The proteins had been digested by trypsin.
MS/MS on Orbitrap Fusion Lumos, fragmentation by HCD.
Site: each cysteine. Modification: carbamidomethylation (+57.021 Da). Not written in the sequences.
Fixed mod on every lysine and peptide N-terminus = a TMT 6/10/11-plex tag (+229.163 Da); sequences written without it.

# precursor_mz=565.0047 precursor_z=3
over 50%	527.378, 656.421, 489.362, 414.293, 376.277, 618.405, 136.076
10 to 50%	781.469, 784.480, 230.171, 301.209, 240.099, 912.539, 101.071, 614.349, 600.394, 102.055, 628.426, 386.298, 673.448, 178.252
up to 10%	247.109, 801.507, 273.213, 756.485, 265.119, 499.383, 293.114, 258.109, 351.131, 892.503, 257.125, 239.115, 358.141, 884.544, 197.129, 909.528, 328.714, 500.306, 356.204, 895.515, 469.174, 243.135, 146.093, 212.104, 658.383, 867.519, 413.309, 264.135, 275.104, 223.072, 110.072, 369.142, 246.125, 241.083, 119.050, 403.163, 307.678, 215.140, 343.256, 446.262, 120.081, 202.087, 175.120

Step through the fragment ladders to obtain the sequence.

In neutral form, the 3+ precursor at m/z 565.0047 has a mass of 1691.992 Da.

Start at 19.018 (water plus a proton) and follow the y series from the C-terminus:
y1 376.277: +357.259 = K(+229.16)
y2 489.362: +113.085 = L/I
y3 618.405: +129.043 = E
y4 781.469: +163.064 = Y
y5 909.528: +128.059 = Q
The gap from the last y ion to the whole peptide (MH+) is 783.47, which corresponds to a gap of unknown composition

With a proton (1.007) as the starting point, the b ladder from the N-terminus reads:
b1 301.209: +300.202 = A with the terminal +229.16
b2 414.293: +113.084 = L/I
b3 527.378: +113.085 = L/I
b4 656.421: +129.043 = E
b5 784.480: +128.059 = Q
b6 912.539: +128.059 = Q

The matching sequence is AILEQQYELK, which has a calculated mass of 1691.986 Da. The masses do not tell L from I, so that choice is not read from the ladders.

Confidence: 0.99
Fragment ions:
- y_1+, 376.277
- y_2+, 489.362
- y_3+, 618.405
- y_4+, 781.469
- y_5+, 909.528
- b_1+, 301.209
- b_2+, 414.293
- b_3+, 527.378
- b_4+, 656.421
- b_5+, 784.480
- b_6+, 912.539
- y_3-H2O+, 600.394
- y_5-NH3+, 892.503
- y_5-H2O++, 446.262
- b_6-NH3+, 895.515
- a_1+, 273.213
- a_2+, 386.298
- a_3+, 499.383
- a_4+, 628.426
- a_5+, 756.485
- a_6+, 884.544
- int LE-CO, 215.140
- int EQ-H2O, 240.099
- int LE, 243.135
- int QQ, 257.125
- int EQ, 258.109
- int YE-CO, 265.119
- int YE-H2O, 275.104
- int YE, 293.114
- imm Q, 101.071
- imm E, 102.055
- imm Y, 136.076
- whole tag, 230.171